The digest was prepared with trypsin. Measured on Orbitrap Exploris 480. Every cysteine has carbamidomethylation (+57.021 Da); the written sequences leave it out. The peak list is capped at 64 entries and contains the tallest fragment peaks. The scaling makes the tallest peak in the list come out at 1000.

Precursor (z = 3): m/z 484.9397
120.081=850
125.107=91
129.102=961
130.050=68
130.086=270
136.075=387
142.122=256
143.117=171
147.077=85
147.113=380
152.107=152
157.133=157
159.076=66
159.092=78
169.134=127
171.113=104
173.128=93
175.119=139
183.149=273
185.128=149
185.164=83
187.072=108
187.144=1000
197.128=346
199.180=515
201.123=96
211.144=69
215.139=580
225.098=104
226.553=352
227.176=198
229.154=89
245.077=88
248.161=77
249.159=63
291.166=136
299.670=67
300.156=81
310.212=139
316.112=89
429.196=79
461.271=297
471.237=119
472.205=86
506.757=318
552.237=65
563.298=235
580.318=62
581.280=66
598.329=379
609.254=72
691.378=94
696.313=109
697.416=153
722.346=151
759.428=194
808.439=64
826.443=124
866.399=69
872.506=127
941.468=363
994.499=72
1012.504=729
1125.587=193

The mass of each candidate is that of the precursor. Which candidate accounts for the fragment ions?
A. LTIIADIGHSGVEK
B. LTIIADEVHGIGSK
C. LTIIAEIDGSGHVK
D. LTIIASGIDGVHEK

The answer is B.

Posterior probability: 99%
Peaks accounted for: 147.113 y1+, 291.166 y3+, 461.271 y5+, 598.329 y6+, 299.670 y6++, 826.443 y8+, 941.468 y9+, 471.237 y9++, 1012.504 y10+, 506.757 y10++, 1125.587 y11+, 563.298 y11++, 215.139 b2+, 129.102 y1-H2O+, 130.086 y1-NH3+, 580.318 y6-H2O+, 994.499 y10-H2O+, 197.128 b2-H2O+, 310.212 b3-H2O+, 187.144 a2+, 143.117 int GI-CO, 157.133 int IA-CO, 159.076 int AD-CO, 171.113 int GI, 185.128 int IA, 187.072 int AD, 199.180 int II-CO, 227.176 int II, 245.077 int DE, 300.156 int IAD, 316.112 int ADE, 429.196 int IADE